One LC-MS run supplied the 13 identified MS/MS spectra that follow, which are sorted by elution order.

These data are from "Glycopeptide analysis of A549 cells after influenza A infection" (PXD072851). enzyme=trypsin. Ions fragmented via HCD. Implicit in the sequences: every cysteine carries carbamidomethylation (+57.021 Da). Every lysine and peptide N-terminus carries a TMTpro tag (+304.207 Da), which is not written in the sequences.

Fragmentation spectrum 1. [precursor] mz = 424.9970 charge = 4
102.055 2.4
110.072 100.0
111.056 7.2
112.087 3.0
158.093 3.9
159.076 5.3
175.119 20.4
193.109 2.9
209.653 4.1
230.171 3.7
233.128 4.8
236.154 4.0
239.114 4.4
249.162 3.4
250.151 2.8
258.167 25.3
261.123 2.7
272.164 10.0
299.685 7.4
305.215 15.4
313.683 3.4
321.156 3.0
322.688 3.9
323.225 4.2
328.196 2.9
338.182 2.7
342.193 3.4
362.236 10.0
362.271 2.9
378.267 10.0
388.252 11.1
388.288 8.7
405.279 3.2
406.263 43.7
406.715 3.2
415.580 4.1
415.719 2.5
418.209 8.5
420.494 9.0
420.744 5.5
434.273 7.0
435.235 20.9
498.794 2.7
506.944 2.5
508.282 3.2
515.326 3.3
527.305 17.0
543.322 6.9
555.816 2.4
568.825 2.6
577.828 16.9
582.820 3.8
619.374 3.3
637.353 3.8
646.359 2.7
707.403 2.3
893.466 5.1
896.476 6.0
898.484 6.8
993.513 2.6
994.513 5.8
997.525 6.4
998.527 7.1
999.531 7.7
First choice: THTGEKPYR
Estimated probability: 99%
Formula: C63[13C]14H123N17[15N]4O21; Monoisotopic mass: 1695.9553 Da
Peaks accounted for: 102.055 -> immonium E, 110.072 -> immonium H, 112.087 -> immonium R-NH3, 158.093 -> y1-NH3, 159.076 -> TG internal, 175.119 -> y1, 233.128 -> PY-CO internal, 239.114 -> HT internal, 261.123 -> PY internal, 272.164 -> b2^2, 305.215 -> cleaved tag, 313.683 -> b3-H2O^2, 321.156 -> y2-NH3, 322.688 -> b3^2, 338.182 -> y2, 342.193 -> b4-H2O^2, 378.267 -> a1, 406.263 -> b1, 406.715 -> b5-H2O^2, 415.719 -> b5^2, 418.209 -> y3-NH3, 420.494 -> parent-H2O^4, 420.744 -> parent-NH3^4, 434.273 -> y4^2, 435.235 -> y3, 498.794 -> y5^2, 515.326 -> a2, 527.305 -> y6^2, 543.322 -> b2, 568.825 -> y7-H2O^2, 577.828 -> y7^2, 619.374 -> GEK internal, 637.353 -> y8-H2O^2, 646.359 -> y8^2

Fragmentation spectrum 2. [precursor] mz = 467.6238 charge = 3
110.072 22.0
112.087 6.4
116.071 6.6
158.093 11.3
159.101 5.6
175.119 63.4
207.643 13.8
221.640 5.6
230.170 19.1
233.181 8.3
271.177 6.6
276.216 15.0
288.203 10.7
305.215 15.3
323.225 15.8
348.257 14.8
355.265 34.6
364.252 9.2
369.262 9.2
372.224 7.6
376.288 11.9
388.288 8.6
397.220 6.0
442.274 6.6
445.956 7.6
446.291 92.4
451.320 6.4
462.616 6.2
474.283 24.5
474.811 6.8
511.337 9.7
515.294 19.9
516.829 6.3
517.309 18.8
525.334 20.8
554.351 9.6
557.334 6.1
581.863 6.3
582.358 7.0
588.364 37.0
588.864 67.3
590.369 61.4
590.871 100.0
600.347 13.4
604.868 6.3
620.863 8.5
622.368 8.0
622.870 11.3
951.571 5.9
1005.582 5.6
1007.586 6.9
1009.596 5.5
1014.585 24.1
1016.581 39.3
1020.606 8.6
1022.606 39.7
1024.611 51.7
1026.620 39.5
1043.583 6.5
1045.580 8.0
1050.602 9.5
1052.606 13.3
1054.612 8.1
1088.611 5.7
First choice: KM[+15.9949]AGTIR
Estimated probability: 90%
Formula: C48[13C]14H111N13[15N]4O16S; Monoisotopic mass: 1399.8467 Da; Species: Influenza A
Peaks accounted for: 112.087 -> immonium R-NH3, 158.093 -> y1-NH3, 175.119 -> y1, 271.177 -> y2-NH3, 288.203 -> y2, 305.215 -> cleaved tag, 369.262 -> b1^2, 372.224 -> y3-NH3, 446.291 -> parent-CH4SO^3, 517.309 -> y5, 557.334 -> b5^2, 600.347 -> y6-CH4SO, 604.868 -> b6-H2O^2

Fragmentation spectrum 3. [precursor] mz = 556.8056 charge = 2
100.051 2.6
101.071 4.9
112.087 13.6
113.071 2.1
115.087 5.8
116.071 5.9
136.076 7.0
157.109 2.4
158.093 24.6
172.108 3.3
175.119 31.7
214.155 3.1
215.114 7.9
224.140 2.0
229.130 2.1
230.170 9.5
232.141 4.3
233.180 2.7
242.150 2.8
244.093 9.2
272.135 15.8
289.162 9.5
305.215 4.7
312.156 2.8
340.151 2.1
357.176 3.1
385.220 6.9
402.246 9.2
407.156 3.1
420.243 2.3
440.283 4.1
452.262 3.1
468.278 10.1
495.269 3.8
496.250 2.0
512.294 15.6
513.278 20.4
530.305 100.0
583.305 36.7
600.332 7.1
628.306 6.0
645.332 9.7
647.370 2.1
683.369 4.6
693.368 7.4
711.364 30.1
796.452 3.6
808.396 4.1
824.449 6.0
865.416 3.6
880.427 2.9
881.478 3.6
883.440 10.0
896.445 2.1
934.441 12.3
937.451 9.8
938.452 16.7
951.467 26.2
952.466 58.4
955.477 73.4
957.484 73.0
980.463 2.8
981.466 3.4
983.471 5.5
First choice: YDQLGGR
Estimated probability: 99%
Formula: C42[13C]7H78N12[15N]2O15; Monoisotopic mass: 1111.5947 Da; Species: Homo sapiens
Peaks accounted for: 101.071 -> immonium Q, 112.087 -> immonium R-NH3, 136.076 -> immonium Y, 157.109 -> y1-H2O, 158.093 -> y1-NH3, 175.119 -> y1, 214.155 -> QL-CO internal, 215.114 -> y2-NH3, 232.141 -> y2, 242.150 -> QL internal, 244.093 -> DQ internal, 272.135 -> y3-NH3, 289.162 -> y3, 305.215 -> cleaved tag, 357.176 -> DQL internal, 385.220 -> y4-NH3, 402.246 -> y4, 440.283 -> a1, 468.278 -> b1, 513.278 -> y5-NH3, 530.305 -> y5, 583.305 -> b2, 628.306 -> y6-NH3, 645.332 -> y6, 683.369 -> a3, 711.364 -> b3, 796.452 -> a4, 824.449 -> b4, 881.478 -> b5

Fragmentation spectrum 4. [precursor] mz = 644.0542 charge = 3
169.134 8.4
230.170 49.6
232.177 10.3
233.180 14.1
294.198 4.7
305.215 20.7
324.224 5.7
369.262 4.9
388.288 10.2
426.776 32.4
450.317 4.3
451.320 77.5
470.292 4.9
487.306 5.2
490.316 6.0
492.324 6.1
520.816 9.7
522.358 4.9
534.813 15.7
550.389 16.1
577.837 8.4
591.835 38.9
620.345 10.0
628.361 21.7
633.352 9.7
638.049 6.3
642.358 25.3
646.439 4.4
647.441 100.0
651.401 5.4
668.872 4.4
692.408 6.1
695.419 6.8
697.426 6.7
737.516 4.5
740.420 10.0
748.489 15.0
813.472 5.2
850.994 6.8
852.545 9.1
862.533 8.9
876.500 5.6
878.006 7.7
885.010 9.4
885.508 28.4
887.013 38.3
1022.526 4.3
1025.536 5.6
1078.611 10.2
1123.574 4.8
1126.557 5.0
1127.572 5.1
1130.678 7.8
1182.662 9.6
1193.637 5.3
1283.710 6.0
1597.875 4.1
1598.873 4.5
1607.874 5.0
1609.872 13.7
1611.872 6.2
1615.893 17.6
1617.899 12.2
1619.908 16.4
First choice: KDSENTPVK
Estimated probability: 99%
Formula: C66[13C]21H147N15[15N]6O26; Monoisotopic mass: 1929.1353 Da; Species: Homo sapiens
Peaks accounted for: 305.215 -> cleaved tag, 324.224 -> y3^2, 369.262 -> b1^2, 426.776 -> b2^2, 451.320 -> y1, 470.292 -> b3^2, 534.813 -> b4^2, 550.389 -> y2, 591.835 -> b5^2, 633.352 -> b6-H2O^2, 638.049 -> parent-H2O^3, 642.358 -> b6^2, 647.441 -> y3, 737.516 -> b1, 740.420 -> b8^2, 748.489 -> y4, 852.545 -> b2, 862.533 -> y5, 1078.611 -> y7, 1182.662 -> b5, 1193.637 -> y8, 1283.710 -> b6

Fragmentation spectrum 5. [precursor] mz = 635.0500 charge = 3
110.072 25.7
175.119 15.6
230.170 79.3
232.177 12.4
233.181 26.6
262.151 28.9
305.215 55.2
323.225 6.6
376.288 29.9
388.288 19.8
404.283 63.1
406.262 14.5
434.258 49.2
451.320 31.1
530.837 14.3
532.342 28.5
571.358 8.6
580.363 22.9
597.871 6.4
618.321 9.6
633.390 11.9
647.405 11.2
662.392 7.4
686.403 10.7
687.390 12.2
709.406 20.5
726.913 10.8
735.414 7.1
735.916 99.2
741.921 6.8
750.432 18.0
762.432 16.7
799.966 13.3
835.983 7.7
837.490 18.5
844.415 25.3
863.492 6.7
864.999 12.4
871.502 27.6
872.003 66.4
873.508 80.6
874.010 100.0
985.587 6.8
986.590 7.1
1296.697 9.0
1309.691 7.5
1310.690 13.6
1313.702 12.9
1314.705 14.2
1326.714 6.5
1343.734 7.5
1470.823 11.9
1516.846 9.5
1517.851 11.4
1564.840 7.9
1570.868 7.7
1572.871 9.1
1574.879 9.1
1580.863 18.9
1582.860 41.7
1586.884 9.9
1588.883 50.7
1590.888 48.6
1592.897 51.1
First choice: VQTEKEEK
Estimated probability: 99%
Formula: C65[13C]21H146N14[15N]6O26; Monoisotopic mass: 1902.1244 Da; Species: Homo sapiens
Peaks accounted for: 305.215 -> cleaved tag, 376.288 -> a1, 404.283 -> b1, 451.320 -> y1, 532.342 -> b2, 571.358 -> y4^2, 580.363 -> y2, 597.871 -> b5^2, 633.390 -> b3, 662.392 -> b6^2, 686.403 -> y6^2, 709.406 -> y3, 726.913 -> b7^2, 741.921 -> y7-NH3^2, 750.432 -> y7^2, 762.432 -> b4

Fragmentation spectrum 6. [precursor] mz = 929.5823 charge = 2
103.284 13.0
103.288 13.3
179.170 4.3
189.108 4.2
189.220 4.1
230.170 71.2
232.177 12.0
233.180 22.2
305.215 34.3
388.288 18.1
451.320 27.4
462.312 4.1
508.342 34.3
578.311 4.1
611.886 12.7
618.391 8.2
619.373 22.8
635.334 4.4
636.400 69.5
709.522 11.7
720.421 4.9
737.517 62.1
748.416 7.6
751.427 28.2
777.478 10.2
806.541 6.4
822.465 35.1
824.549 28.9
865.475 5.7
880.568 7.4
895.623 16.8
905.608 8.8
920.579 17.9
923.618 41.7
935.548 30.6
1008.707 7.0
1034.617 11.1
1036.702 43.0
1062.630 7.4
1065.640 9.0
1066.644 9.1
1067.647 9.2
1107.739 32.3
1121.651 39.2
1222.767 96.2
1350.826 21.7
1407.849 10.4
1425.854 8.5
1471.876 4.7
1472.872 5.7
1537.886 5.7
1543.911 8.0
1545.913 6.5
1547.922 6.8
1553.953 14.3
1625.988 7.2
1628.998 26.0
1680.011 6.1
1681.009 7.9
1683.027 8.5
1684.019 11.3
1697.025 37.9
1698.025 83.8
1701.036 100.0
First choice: KSVLADQGK
Estimated probability: 99%
Formula: C64[13C]21H147N15[15N]6O23; Monoisotopic mass: 1857.1505 Da; Species: Homo sapiens
Peaks accounted for: 305.215 -> cleaved tag, 451.320 -> y1, 508.342 -> y2, 611.886 -> b6^2, 618.391 -> y3-H2O, 619.373 -> y3-NH3, 636.400 -> y3, 709.522 -> a1, 737.517 -> b1, 751.427 -> y4, 806.541 -> b2-H2O, 822.465 -> y5, 824.549 -> b2, 895.623 -> a3, 905.608 -> b3-H2O, 920.579 -> parent-H2O^2, 923.618 -> b3, 935.548 -> y6, 1008.707 -> a4, 1034.617 -> y7, 1036.702 -> b4, 1107.739 -> b5, 1121.651 -> y8, 1222.767 -> b6, 1350.826 -> b7, 1407.849 -> b8

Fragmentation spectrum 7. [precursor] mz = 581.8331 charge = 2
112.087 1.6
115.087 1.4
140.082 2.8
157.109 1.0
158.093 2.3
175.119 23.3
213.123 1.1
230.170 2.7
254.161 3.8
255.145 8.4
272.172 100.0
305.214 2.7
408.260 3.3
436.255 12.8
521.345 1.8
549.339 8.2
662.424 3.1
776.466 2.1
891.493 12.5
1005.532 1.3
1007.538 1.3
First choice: MIINDPR
Estimated probability: 99%
Formula: C44[13C]7H88N12[15N]2O14S; Monoisotopic mass: 1161.6501 Da; Species: Homo sapiens
Peaks accounted for: 112.087 -> immonium R-NH3, 157.109 -> y1-H2O, 158.093 -> y1-NH3, 175.119 -> y1, 254.161 -> y2-H2O, 255.145 -> y2-NH3, 272.172 -> y2, 305.214 -> cleaved tag, 408.260 -> a1, 436.255 -> b1, 521.345 -> a2, 549.339 -> b2, 662.424 -> b3, 776.466 -> b4, 891.493 -> b5

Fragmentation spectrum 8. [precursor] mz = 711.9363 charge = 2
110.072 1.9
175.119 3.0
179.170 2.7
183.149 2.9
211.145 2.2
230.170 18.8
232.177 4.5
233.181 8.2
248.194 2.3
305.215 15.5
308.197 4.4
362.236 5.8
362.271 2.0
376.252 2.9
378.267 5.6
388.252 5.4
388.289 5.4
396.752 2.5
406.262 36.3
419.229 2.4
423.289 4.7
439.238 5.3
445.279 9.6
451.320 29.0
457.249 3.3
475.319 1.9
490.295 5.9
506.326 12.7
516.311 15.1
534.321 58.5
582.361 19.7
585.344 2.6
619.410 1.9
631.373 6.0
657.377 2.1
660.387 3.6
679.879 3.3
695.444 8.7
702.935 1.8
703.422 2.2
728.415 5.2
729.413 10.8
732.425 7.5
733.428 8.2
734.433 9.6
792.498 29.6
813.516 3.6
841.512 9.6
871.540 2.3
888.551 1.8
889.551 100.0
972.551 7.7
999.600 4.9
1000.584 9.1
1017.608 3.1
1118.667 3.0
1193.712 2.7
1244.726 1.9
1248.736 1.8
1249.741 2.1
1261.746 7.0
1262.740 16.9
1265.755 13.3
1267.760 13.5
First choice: TQPPLMK
Estimated probability: 99%
Formula: C52[13C]14H113N11[15N]4O16S; Monoisotopic mass: 1421.8562 Da; Species: Homo sapiens
Peaks accounted for: 183.149 -> PL-CO internal, 211.145 -> PL internal, 305.215 -> cleaved tag, 308.197 -> PPL internal, 378.267 -> a1, 396.752 -> y4^2, 406.262 -> b1, 439.238 -> PPLM internal, 445.279 -> y5^2, 451.320 -> y1, 506.326 -> a2, 516.311 -> b2-H2O, 534.321 -> b2, 582.361 -> y2, 631.373 -> b3, 695.444 -> y3, 702.935 -> parent-H2O^2, 703.422 -> parent-NH3^2, 792.498 -> y4, 813.516 -> a5, 841.512 -> b5, 889.551 -> y5, 972.551 -> b6, 1000.584 -> y6-NH3, 1017.608 -> y6

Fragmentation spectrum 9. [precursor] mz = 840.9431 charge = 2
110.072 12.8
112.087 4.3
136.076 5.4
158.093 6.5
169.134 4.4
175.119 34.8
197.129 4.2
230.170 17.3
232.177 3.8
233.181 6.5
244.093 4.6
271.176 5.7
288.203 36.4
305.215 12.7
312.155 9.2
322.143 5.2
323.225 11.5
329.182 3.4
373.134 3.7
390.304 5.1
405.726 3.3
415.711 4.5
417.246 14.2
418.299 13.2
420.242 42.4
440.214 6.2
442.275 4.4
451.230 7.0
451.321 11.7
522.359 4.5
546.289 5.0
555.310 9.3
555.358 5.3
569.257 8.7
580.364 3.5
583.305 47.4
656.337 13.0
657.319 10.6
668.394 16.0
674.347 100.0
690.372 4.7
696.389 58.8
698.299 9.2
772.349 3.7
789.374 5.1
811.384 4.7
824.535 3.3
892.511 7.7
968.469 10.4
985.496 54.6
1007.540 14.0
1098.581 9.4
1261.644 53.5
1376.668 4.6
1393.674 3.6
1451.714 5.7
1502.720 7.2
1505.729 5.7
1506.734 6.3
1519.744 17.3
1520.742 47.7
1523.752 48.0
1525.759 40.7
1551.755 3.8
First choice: DYIPVDQEELR
Estimated probability: 99%
Formula: C68[13C]7H118N16[15N]2O25; Monoisotopic mass: 1679.8691 Da; Species: Homo sapiens
Peaks accounted for: 112.087 -> immonium R-NH3, 136.076 -> immonium Y, 158.093 -> y1-NH3, 169.134 -> PV-CO internal, 175.119 -> y1, 197.129 -> PV internal, 244.093 -> DQ internal, 271.176 -> y2-NH3, 288.203 -> y2, 305.215 -> cleaved tag, 312.155 -> PVD internal, 373.134 -> DQE internal, 417.246 -> y3, 420.242 -> b1, 440.214 -> PVDQ internal, 546.289 -> y4, 555.310 -> a2, 569.257 -> PVDQE internal, 583.305 -> b2, 656.337 -> y5-H2O, 657.319 -> y5-NH3, 668.394 -> a3, 674.347 -> y5, 696.389 -> b3, 698.299 -> PVDQEE internal, 772.349 -> y6-NH3, 789.374 -> y6, 892.511 -> b5, 968.469 -> y8-NH3, 985.496 -> y8, 1007.540 -> b6, 1098.581 -> y9, 1261.644 -> y10, 1376.668 -> b9-NH3, 1393.674 -> b9

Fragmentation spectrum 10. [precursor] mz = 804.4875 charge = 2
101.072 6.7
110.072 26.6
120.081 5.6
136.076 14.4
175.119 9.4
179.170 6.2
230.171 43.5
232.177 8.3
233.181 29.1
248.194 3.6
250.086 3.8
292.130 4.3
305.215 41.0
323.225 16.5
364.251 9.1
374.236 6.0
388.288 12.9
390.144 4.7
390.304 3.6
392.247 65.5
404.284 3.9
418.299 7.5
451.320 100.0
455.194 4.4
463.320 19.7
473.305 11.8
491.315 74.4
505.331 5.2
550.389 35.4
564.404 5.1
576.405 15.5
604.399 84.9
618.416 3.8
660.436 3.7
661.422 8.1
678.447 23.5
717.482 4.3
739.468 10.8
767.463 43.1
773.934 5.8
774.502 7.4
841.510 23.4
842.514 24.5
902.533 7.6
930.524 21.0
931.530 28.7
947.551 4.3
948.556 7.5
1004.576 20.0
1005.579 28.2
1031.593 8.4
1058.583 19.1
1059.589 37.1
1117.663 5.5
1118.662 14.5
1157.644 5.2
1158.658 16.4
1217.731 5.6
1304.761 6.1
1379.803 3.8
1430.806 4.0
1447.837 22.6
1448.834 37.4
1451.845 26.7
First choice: SVIYYQVK
Estimated probability: 99%
Formula: C64[13C]14H124N12[15N]4O19; Monoisotopic mass: 1606.9580 Da; Species: Homo sapiens
Peaks accounted for: 101.072 -> immonium Q, 136.076 -> immonium Y, 292.130 -> YQ internal, 305.215 -> cleaved tag, 364.251 -> a1, 392.247 -> b1, 451.320 -> y1, 455.194 -> YYQ internal, 463.320 -> a2, 473.305 -> b2-H2O, 491.315 -> b2, 550.389 -> y2, 576.405 -> a3, 604.399 -> b3, 660.436 -> y3-H2O, 661.422 -> y3-NH3, 678.447 -> y3, 739.468 -> a4, 767.463 -> b4, 841.510 -> y4, 842.514 -> y4 M+1, 902.533 -> a5, 930.524 -> b5, 1004.576 -> y5, 1058.583 -> b6, 1117.663 -> y6, 1157.644 -> b7

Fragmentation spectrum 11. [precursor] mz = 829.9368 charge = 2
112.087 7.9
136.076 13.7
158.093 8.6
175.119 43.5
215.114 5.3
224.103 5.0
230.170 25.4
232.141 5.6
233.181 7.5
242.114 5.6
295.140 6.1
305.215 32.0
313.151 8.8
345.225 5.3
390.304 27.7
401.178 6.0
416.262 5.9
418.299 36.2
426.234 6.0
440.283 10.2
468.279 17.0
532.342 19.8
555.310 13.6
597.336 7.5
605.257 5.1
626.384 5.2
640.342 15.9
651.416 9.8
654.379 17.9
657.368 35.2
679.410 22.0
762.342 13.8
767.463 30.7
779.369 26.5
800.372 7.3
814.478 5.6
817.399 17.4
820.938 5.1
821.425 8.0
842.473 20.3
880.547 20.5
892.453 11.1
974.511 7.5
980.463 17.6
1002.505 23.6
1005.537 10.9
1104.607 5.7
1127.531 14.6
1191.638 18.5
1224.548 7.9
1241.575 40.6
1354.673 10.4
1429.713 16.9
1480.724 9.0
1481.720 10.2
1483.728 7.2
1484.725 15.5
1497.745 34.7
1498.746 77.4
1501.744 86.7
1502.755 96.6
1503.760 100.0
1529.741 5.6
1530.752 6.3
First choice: INFYCPGSALGR
Estimated probability: 99%
Formula: C68[13C]7H116N18[15N]2O20S; Monoisotopic mass: 1657.8571 Da; Species: Homo sapiens
Peaks accounted for: 112.087 -> immonium R-NH3, 136.076 -> immonium Y, 158.093 -> y1-NH3, 175.119 -> y1, 215.114 -> y2-NH3, 224.103 -> PGS-H2O internal, 232.141 -> y2, 242.114 -> PGS internal, 305.215 -> cleaved tag, 313.151 -> PGSA internal, 345.225 -> y3, 390.304 -> a1, 416.262 -> y4, 418.299 -> b1, 426.234 -> PGSAL internal, 532.342 -> b2, 640.342 -> y7-NH3, 651.416 -> a3, 657.368 -> y7, 679.410 -> b3, 800.372 -> y8-NH3, 814.478 -> a4, 817.399 -> y8, 820.938 -> parent-H2O^2, 821.425 -> parent-NH3^2, 842.473 -> b4, 974.511 -> a5, 980.463 -> y9, 1002.505 -> b5, 1127.531 -> y10, 1224.548 -> y11-NH3, 1241.575 -> y11

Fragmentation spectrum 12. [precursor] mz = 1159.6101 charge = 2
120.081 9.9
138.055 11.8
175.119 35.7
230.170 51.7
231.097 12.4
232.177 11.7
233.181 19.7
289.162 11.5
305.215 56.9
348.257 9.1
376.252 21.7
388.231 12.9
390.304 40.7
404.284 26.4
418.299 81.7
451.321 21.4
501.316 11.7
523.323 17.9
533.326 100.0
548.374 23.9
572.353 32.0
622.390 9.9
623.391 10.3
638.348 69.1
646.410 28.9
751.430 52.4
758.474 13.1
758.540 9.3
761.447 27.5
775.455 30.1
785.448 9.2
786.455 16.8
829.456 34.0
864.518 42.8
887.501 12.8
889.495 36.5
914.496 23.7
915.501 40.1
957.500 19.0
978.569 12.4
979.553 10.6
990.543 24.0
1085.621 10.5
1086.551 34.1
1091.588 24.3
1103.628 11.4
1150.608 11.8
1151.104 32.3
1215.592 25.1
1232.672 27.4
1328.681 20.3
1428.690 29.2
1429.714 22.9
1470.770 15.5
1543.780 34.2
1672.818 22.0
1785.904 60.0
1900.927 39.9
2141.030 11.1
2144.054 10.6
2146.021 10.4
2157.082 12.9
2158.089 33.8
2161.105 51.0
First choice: IDLENTLEQEQEALVNR
Estimated probability: 99%
Formula: C92[13C]7H165N25[15N]2O36; Monoisotopic mass: 2317.2086 Da; Species: Homo sapiens
Peaks accounted for: 175.119 -> y1, 289.162 -> y2, 305.215 -> cleaved tag, 388.231 -> y3, 390.304 -> a1, 418.299 -> b1, 501.316 -> y4, 533.326 -> b2, 572.353 -> y5, 646.410 -> b3, 775.455 -> b4, 829.456 -> y7, 889.495 -> b5, 990.543 -> b6, 1085.621 -> b7-H2O, 1086.551 -> y9, 1103.628 -> b7, 1150.608 -> parent-H2O^2, 1151.104 -> parent-NH3^2, 1215.592 -> y10, 1232.672 -> b8, 1328.681 -> y11, 1543.780 -> y13, 1672.818 -> y14, 1785.904 -> y15, 1900.927 -> y16

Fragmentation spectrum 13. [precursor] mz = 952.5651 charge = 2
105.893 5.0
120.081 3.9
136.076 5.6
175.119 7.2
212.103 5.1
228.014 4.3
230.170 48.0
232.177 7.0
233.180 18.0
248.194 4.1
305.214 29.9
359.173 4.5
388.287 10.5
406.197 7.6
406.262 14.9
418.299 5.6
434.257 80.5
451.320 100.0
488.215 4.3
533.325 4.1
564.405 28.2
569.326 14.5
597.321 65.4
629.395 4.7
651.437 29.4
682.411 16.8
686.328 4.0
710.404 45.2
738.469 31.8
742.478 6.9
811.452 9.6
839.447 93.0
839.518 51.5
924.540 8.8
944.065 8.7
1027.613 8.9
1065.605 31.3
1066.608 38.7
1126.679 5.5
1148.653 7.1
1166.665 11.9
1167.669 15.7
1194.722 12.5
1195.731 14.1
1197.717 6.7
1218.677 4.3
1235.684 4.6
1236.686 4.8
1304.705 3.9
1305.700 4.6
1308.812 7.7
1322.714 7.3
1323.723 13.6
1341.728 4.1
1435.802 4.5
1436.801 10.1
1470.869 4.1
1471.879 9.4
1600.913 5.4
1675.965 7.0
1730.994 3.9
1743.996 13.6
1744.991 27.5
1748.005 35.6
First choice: EYIEIITSSIK
Estimated probability: 99%
Formula: C75[13C]14H148N14[15N]4O26; Monoisotopic mass: 1903.1163 Da; Species: Homo sapiens
Peaks accounted for: 136.076 -> immonium Y, 305.214 -> cleaved tag, 406.197 -> YIE internal, 406.262 -> a1, 434.257 -> b1, 451.320 -> y1, 564.405 -> y2, 569.326 -> a2, 597.321 -> b2, 651.437 -> y3, 682.411 -> a3, 710.404 -> b3, 738.469 -> y4, 811.452 -> a4, 839.447 -> b4, 839.518 -> y5, 1148.653 -> b7-H2O, 1166.665 -> b7, 1167.669 -> b7 M+1, 1194.722 -> y8, 1195.731 -> y8 M+1, 1235.684 -> b8-H2O, 1236.686 -> b8-H2O M+1, 1322.714 -> b9-H2O, 1435.802 -> b10-H2O, 1470.869 -> y10